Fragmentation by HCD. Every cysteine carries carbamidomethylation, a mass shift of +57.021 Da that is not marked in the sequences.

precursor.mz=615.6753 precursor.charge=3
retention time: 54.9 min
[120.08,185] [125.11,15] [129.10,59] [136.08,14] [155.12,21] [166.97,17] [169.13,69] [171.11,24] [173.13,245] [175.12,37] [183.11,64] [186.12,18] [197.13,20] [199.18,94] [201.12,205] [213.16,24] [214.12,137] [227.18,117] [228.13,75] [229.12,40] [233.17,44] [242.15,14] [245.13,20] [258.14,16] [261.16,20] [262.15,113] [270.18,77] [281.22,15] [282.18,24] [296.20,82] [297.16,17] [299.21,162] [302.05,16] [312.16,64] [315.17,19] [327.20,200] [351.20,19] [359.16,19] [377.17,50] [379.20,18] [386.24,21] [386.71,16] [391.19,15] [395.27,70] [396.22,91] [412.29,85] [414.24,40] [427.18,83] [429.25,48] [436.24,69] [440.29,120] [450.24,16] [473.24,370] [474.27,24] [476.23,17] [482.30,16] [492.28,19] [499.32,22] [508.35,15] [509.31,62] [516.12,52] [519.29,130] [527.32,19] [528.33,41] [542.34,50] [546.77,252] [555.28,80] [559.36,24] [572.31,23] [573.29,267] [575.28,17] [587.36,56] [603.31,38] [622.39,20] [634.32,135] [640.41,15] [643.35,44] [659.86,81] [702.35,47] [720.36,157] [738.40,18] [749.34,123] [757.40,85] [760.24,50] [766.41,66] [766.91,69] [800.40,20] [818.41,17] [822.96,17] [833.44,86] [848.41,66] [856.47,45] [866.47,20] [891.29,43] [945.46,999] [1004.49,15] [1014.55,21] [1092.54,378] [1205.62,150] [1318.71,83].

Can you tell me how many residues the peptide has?
Peptide length = 17 residues.

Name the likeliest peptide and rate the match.
#1 LSLGGVLLFPVDDKESR - 0.99

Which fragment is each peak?
175.12  y1
262.15  y2
391.19  y3
519.29  y4
634.32  y5
749.34  y6
848.41  y7
945.46  y8
473.24  y8(2+)
1092.54  y9
546.77  y9(2+)
1205.62  y10
603.31  y10(2+)
1318.71  y11
659.86  y11(2+)
766.41  y14(2+)
822.96  y15(2+)
866.47  y16(2+)
201.12  b2
527.32  b6
640.41  b7
757.40  y14-H2O(2+)
183.11  b2-H2O
296.20  b3-H2O
509.31  b6-H2O
622.39  b7-H2O
173.13  a2
499.32  a6
169.13  internal PV-CO
171.11  internal LG
197.13  internal PV
199.18  internal LL-CO
213.16  internal VL
214.12  internal GGV
227.18  internal LL
228.13  internal LGG
233.17  internal LF-CO
245.13  internal FP
258.14  internal KE
261.16  internal LF
270.18  internal GVL
312.16  internal PVD
315.17  internal SLGG
327.20  internal LGGV
359.16  internal DDK
427.18  internal PVDD
555.28  internal PVDDK
120.08  Imm-F
766.91  y14(2+) M+1

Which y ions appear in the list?
y1, y2, y3, y4, y5, y6, y7, y8, y9, y10, y11, y14, y15 and y16.

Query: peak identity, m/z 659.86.
m/z 659.86: y11(2+), the last 11 residues (LLFPVDDKESR), charge 2+.

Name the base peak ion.
Ion: y8. m/z: 945.46. Corresponds to the last 8 residues (PVDDKESR), charge 1+.

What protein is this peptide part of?
Chromodomain-helicase-DNA-binding protein 1-like (CHD1L, Q86WJ1), residues 775 to 791.